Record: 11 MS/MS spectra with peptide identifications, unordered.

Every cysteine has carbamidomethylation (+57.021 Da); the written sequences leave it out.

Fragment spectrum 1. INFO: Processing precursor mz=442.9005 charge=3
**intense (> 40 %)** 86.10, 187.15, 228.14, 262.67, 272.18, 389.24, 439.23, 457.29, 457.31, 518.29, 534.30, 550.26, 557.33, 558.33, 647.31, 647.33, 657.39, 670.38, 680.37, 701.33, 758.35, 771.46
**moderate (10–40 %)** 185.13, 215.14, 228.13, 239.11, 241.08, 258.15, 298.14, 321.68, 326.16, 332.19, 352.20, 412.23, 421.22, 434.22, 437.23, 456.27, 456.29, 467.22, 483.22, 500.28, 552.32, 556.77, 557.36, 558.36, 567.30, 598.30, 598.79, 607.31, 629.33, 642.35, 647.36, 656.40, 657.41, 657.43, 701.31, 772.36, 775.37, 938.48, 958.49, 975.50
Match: LTHSLQEELEK
Probability correct: 0.99
Annotation: immonium L/I (86.10); a2 (187.15); b3 (352.20); y3 (389.24); b4-H2O (421.22); p-NH3³⁺ (437.23); b4 (439.23); y4-H2O (500.28); y4 (518.29); b5-H2O (534.30); b5 (552.32); y9²⁺ (556.77); y10-H2O²⁺ (598.30); y10-NH3²⁺ (598.79); y10²⁺ (607.31); y5-H2O (629.33); y5 (647.33); b6 (680.37); y6-NH3 (758.35); b8 (938.48); y8-NH3 (958.49); y8 (975.50)

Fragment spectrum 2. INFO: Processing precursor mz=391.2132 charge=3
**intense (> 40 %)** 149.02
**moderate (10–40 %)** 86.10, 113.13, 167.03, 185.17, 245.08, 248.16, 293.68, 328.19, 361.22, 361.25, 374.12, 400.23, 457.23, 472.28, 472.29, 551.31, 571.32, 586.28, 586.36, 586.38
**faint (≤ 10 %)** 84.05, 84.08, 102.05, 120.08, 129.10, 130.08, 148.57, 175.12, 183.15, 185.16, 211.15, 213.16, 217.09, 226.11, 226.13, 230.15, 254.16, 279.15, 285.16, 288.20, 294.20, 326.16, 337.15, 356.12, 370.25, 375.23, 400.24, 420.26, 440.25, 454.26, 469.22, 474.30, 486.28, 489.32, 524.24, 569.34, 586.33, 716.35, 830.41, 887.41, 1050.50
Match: LVDEEPQLTK
Probability correct: 0.98
Annotation: immonium L/I (86.10); y1-H2O (129.10); a2 (185.17); b2 (213.16); y2-H2O (230.15); y2 (248.16); y5-NH3²⁺ (285.16); y5²⁺ (293.68); b3 (328.19); y3 (361.25); DEE internal (374.12); PQLT internal (440.25); b4 (457.23); y4-NH3 (472.28); y4 (489.32); y5-NH3 (569.34); b5 (586.28); y5 (586.36)

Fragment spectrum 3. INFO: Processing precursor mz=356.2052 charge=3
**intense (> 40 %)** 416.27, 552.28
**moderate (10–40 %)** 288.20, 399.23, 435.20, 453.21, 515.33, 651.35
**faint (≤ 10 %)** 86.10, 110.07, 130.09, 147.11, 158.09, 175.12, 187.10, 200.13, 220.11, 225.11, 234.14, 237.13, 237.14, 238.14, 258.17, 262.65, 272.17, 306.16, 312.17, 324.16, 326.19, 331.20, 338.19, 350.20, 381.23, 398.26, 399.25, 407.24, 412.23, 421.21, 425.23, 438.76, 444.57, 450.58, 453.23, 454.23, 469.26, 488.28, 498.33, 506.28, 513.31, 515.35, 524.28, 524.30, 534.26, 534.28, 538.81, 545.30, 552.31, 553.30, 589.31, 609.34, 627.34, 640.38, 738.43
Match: VHSEVVQIR
Probability correct: 0.99
Annotation: immonium L/I (86.10); immonium H (110.07); y1-NH3 (158.09); y1 (175.12); y4²⁺ (258.17); y2 (288.20); b3-H2O (306.16); b3 (324.16); p-H2O³⁺ (350.20); y3-NH3 (399.23); y3 (416.27); b4-H2O (435.20); b4 (453.21); y4 (515.33); a5 (524.28); b5 (552.28); b6 (651.35)

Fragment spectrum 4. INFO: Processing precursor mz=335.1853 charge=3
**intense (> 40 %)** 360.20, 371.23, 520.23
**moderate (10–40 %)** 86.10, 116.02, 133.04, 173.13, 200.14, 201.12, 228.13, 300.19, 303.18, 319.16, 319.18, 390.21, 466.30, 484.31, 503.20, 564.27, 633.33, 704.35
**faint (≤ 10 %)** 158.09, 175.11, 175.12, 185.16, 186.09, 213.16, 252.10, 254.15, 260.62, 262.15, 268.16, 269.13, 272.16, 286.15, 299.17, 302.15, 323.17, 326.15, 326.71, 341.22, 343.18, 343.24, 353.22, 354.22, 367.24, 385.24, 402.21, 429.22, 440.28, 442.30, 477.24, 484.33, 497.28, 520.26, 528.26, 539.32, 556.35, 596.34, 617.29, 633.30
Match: TVVALCGQR
Probability correct: 0.90
Annotation: immonium L/I (86.10); immonium C(cam) (133.04); y1-NH3 (158.09); a2 (173.13); y1 (175.12); GQ internal (186.09); b2 (201.12); y4²⁺ (260.62); y2-NH3 (286.15); b3 (300.19); y2 (303.18); b4-H2O (353.22); y3 (360.20); b4 (371.23); y7²⁺ (402.21); b5-H2O (466.30); b5 (484.31); y4-NH3 (503.20); y4 (520.23); y5 (633.30); y6 (704.35)

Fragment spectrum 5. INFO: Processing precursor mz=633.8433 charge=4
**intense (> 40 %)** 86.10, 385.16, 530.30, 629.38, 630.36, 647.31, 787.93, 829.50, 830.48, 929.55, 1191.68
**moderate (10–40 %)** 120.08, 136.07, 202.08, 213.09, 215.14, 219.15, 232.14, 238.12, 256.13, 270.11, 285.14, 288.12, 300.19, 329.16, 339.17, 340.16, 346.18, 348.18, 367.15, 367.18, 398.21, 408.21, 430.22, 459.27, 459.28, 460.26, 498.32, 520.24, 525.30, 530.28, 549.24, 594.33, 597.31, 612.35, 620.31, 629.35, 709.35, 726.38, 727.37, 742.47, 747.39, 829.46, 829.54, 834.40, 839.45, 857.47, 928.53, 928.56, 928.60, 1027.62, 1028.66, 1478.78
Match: NSITLTNLTPGTEYVVSIVALNGR
Probability correct: 0.90
Annotation: immonium L/I (86.10); b2 (202.08); IT internal (215.14); y2 (232.14); TPG-H2O internal (238.12); TPG internal (256.13); VSI internal (300.19); y3-NH3 (329.16); y3 (346.18); b4-H2O (398.21); y4 (459.27); y5 (530.30); b6-H2O (612.35); p-H2O⁴⁺ (629.35); y6 (629.38); b7-H2O (726.38); b7-NH3 (727.37); y15²⁺ (787.93); y16-H2O²⁺ (829.46); y8 (829.50); b8-H2O (839.45); b8 (857.47); y9 (928.56); y10 (1027.62)

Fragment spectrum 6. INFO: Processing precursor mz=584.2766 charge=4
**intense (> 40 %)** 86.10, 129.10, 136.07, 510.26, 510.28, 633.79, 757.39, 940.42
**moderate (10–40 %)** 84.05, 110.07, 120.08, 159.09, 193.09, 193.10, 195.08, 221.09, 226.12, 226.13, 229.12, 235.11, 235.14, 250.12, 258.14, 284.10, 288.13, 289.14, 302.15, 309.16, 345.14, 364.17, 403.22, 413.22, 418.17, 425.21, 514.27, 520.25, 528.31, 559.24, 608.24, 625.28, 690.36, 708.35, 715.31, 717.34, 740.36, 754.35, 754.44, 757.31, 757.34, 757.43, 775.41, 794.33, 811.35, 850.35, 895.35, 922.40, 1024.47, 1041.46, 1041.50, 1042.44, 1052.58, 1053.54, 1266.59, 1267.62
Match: GYIWNYGTLPQTWEDPHEK
Probability correct: 0.90
Annotation: immonium L/I (86.10); y1-H2O (129.10); immonium Y (136.07); immonium W (159.09); a2 (193.10); b2 (221.09); y3 (413.22); y4 (510.26); b4 (520.25); y10-NH3²⁺ (625.28); y10²⁺ (633.79); y6 (754.35); PQTWED internal (757.31); y7-H2O (922.40); y7 (940.42); y8 (1041.46); y10 (1266.59)

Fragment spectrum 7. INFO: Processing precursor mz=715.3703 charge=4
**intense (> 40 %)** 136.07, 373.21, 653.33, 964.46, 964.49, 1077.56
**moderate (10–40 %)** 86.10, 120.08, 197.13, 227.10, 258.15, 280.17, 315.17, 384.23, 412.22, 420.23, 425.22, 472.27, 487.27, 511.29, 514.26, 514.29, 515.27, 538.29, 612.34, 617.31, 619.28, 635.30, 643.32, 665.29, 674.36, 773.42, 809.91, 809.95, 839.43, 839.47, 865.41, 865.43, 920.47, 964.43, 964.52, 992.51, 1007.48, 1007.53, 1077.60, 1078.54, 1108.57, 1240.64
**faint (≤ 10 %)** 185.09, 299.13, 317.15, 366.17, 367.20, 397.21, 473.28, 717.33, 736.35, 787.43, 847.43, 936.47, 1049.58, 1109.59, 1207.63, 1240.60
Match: SLSHIDPDVLYPSLNVTSFDSVVPEK
Probability correct: 0.90
Annotation: immonium L/I (86.10); immonium F (120.08); immonium Y (136.07); y2-H2O (258.15); SLN internal (315.17); y3 (373.21); PSLN internal (412.22); b4 (425.22); VLYP internal (473.28); PSLNVT internal (612.34); b6 (653.33); y7 (773.42); y15²⁺ (809.91); b8 (865.41); y8 (920.47); b9 (964.46); b10 (1077.56); y10 (1108.57); y11 (1207.63); b11 (1240.60)

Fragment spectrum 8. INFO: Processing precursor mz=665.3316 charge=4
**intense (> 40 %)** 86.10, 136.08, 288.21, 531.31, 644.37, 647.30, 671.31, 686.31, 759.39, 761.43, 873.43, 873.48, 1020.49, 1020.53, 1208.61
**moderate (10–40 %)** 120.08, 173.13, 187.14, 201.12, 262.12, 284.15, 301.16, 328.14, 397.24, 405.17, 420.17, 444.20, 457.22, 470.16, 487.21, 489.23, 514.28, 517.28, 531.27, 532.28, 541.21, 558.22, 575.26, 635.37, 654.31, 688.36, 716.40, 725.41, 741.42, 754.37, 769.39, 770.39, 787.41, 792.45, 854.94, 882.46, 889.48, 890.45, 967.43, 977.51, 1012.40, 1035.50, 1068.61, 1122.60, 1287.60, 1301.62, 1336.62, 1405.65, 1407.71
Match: NGQGFALVYSITAQSTFNDLQDLR
Probability correct: 0.90
Annotation: immonium L/I (86.10); immonium F (120.08); immonium Y (136.08); y2 (288.21); b6-NH3 (558.22); b6 (575.26); y5 (644.37); b7-NH3 (671.31); y6 (759.39); b8-H2O (769.39); b8-NH3 (770.39); b8 (787.41); y15²⁺ (854.94); y7 (873.43); y8 (1020.49); y10 (1208.61); y12 (1407.71)

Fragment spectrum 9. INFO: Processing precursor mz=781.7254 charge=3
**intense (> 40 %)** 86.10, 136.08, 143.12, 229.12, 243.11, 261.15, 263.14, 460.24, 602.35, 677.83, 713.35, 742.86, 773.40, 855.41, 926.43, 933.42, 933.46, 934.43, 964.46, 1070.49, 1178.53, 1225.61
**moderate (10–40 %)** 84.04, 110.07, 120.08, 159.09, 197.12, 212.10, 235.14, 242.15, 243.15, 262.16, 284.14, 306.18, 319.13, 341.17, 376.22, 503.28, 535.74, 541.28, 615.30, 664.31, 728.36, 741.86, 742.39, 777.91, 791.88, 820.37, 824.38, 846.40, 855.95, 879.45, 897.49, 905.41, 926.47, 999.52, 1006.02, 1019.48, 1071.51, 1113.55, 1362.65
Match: VYLTPDGTSSEYDSILVEINK
Probability correct: 0.90
Annotation: immonium E-H2O (84.04); immonium L/I (86.10); immonium Y (136.08); a2 (235.14); y2-H2O (243.15); y2 (261.15); b2 (263.14); b3 (376.22); y4 (503.28); y5 (602.35); b7-H2O (728.36); b9 (934.43); y20-H2O²⁺ (1113.55)

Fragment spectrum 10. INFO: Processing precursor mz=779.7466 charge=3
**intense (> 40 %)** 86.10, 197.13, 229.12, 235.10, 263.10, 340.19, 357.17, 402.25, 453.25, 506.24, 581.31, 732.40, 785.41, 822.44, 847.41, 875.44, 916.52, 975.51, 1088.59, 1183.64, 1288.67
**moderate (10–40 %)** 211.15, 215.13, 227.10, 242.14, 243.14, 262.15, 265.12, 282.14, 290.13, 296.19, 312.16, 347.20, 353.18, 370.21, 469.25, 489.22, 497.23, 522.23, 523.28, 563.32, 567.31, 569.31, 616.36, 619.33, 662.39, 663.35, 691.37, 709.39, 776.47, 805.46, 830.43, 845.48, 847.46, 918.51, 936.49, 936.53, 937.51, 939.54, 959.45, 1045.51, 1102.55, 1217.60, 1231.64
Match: QIQPLELNLAELQDLLCQAK
Probability correct: 0.90
Annotation: immonium L/I (86.10); b3-NH3 (353.18); b3 (370.21); y4-NH3 (489.22); y4 (506.24); b5-NH3 (563.32); y5 (619.33); b6-H2O (691.37); b6 (709.39); y6 (732.40); b7-NH3 (805.46); b8-H2O (918.51); y17-H2O²⁺ (975.51); y9 (1088.59); y10 (1217.60); y11 (1288.67)

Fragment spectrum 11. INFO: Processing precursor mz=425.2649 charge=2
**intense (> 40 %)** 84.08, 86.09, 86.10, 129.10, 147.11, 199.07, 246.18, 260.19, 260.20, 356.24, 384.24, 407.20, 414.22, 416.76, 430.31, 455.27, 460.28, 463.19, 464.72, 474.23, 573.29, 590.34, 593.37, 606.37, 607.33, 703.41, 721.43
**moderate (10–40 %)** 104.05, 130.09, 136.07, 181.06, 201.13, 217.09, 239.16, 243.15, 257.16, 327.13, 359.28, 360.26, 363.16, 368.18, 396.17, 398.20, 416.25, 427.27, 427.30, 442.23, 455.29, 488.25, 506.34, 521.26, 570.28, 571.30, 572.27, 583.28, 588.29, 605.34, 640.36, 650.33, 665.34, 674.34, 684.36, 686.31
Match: KQSFVLK
Probability correct: 0.95
Annotation: immonium K-NH3 (84.08); immonium L/I (86.09); y1-H2O (129.10); y1-NH3 (130.09); y1 (147.11); b2 (257.16); y2 (260.20); p-NH3²⁺ (416.76); b4-NH3 (474.23); y4 (506.34); b5 (590.34); y5 (593.37); b6 (703.41); y6 (721.43)

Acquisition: Biological source: Homo sapiens. Deep one-shot shotgun proteome profiling of an adult human dermal fibroblast cell line using a two-meter monolithic silica C18 capillary column without prefractionation. Triplicate measurements were merged to build a customised protein database for a project on iPS cells. The enzyme used for digestion was trypsin. MS instrument: TripleTOF 5600.